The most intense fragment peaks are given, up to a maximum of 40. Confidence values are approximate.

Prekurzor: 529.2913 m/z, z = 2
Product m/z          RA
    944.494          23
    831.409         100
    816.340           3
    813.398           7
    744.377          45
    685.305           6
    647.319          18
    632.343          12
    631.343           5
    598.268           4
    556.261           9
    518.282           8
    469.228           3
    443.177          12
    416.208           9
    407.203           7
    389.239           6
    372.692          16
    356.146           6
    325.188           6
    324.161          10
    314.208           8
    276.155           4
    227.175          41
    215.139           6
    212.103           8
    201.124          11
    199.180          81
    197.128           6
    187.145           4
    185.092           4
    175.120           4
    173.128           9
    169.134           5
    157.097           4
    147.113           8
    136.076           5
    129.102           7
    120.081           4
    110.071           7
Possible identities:
- ILSPEEIEK (prob. 0.99)
PTMs: none | Formula: C47H80N10O17 | Theoretical neutral mass: 1056.5703 Da | Precursor error: -2.1 ppm | Share of listed intensity explained: 82% | Bond coverage: 8 of 8 | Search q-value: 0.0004 | Source protein: Proteasome subunit alpha type-7 (Psma7, P48004) | Location: 225-233 | Taxon: Rattus norvegicus | Measured neutral mass: 1056.568 Da
Explained peaks: y1-18 = 129.102, y1 = 147.113, int(SP-28) = 157.097, int(LS-28) = 173.128, int(SP) = 185.092, a2 = 199.180, int(LS) = 201.124, b2 = 227.175, y2 = 276.155, b3 = 314.208, int(PEE) = 356.146, y6(2+) = 372.692, y3 = 389.239, y7-18(2+) = 407.203, y7(2+) = 416.208, int(SPEE) = 443.177, int(PEEI) = 469.228, y4 = 518.282, int(PEEIE) = 598.268, y5 = 647.319, y6 = 744.377, y7-18 = 813.398, y7 = 831.409, y8 = 944.494

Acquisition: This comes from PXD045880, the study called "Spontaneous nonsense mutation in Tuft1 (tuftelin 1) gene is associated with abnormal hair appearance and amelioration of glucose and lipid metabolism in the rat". The sample was taken from Rattus norvegicus. Sample conditions: strain: BXH6 recombinant inbred; material: liver; genotype: wild type. Protease for the digest: trypsin. Instrument: Orbitrap Exploris 480; fragmentation: HCD.